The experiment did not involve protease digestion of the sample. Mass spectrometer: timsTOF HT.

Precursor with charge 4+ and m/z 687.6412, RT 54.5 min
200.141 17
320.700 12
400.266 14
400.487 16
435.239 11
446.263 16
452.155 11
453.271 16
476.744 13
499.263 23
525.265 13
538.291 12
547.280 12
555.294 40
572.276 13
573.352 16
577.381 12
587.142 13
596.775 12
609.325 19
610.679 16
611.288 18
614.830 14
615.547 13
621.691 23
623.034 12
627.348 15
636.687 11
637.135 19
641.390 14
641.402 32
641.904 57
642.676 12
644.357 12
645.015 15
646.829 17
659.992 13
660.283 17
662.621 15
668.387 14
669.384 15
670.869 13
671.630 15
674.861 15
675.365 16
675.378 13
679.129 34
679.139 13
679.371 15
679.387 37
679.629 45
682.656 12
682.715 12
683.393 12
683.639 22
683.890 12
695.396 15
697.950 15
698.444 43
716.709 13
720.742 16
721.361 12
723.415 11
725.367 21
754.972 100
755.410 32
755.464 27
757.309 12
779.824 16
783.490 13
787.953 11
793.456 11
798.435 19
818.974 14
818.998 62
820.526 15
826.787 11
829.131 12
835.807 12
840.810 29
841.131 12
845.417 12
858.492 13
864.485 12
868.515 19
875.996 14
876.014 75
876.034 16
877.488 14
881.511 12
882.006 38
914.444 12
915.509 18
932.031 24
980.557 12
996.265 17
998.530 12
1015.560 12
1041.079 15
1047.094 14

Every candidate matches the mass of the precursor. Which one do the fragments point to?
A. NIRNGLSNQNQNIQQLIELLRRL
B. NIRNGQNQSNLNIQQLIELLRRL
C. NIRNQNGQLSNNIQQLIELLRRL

A. The b and y ions that match come to 13 for A, 8 for B and 6 for C.

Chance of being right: 99%
Matched peaks: 754.972 y12(2+), 876.014 y14(2+), 818.998 y13(2+), 555.294 b5, 755.410 b7, 641.402 y10(2+), 840.810 y21(3+), 499.263 b9(2+), 683.639 precursor-NH3(4+) isotope, 725.367 b13-NH3(2+), 200.141 a2, 697.950 y11(2+), 668.387 b6, 400.266 y6(2+), 577.381 y9(2+), 547.280 b10-H2O(2+), 683.890 precursor-NH3(4+) 2nd isotope, 683.393 precursor-NH3(4+), 435.239 b8(2+)